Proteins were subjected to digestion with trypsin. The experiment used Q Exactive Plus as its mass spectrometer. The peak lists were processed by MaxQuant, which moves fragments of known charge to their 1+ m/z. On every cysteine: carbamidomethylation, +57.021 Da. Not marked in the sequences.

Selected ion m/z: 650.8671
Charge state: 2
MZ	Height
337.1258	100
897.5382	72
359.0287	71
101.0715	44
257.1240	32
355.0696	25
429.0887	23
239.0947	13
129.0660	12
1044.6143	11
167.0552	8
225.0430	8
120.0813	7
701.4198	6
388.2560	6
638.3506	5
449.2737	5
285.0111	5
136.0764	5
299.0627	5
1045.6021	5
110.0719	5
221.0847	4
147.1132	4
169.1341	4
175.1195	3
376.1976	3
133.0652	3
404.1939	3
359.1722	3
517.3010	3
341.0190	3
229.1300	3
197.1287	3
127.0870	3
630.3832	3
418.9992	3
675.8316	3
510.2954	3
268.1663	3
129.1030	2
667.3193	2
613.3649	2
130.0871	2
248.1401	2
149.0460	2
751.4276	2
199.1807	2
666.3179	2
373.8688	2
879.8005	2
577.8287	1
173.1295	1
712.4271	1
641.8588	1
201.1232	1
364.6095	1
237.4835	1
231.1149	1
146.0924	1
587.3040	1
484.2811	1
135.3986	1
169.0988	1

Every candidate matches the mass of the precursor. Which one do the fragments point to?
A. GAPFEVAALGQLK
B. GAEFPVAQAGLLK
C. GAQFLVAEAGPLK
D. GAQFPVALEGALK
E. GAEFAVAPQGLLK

GAQFPVALEGALK, option D.

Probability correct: 0.99
Peak annotations: a2+ (101.0715), imm(F) (120.0813), b2+ (129.0660), y1-H2O+ (129.1030), y1-NH3+ (130.0871), y1+ (147.1132), a3+ (229.1300), b3+ (257.1240), int. PVA (268.1663), a4+ (376.1976), y4+ (388.2560), b4+ (404.1939), y9++ (449.2737), int. PVALE (510.2954), y5+ (517.3010), y11-H2O++ (577.8287), y6+ (630.3832), prec-H2O++ (641.8588), y7+ (701.4198), y9+ (897.5382), y10+ (1044.6143)